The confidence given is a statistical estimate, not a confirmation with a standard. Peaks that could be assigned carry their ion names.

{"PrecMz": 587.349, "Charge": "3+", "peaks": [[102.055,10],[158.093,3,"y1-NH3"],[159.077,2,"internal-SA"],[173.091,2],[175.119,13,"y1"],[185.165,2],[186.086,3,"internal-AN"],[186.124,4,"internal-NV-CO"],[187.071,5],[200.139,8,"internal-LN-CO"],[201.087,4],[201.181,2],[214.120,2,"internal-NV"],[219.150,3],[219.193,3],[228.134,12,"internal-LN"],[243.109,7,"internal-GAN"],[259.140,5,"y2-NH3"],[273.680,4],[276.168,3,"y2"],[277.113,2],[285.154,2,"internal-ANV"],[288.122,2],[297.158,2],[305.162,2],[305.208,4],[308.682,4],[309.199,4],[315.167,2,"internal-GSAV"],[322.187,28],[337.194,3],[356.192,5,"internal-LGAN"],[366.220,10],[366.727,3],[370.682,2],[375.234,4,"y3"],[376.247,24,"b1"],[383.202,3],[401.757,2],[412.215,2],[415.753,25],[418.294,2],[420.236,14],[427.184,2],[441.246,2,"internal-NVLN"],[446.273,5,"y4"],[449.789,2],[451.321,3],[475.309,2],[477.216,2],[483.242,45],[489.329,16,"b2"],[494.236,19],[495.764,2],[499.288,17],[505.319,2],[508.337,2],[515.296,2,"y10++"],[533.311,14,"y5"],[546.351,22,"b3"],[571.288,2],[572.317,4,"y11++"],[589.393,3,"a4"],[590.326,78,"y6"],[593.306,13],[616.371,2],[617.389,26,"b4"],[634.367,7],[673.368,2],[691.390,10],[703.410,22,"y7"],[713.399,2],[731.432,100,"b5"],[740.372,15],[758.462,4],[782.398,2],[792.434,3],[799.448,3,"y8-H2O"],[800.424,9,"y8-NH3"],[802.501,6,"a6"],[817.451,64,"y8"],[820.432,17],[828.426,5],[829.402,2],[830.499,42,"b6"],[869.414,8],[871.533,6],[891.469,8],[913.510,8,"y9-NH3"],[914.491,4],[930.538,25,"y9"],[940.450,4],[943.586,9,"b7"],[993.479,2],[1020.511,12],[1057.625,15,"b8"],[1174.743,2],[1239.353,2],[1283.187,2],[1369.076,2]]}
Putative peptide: (itraq8)-ALGANVLNIGSAVTR (99%)
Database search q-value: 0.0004
From protein: Cell division protein FtsZ (PTTT1_LOCUS50652, A0A8J9TYS6)

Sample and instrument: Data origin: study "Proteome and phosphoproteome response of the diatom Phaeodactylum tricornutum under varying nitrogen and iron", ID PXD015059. The sample is from Phaeodactylum tricornutum. Recorded for this sample: material: cells. Digestion protease: trypsin. Mass spectrometer used: LTQ Orbitrap Velos.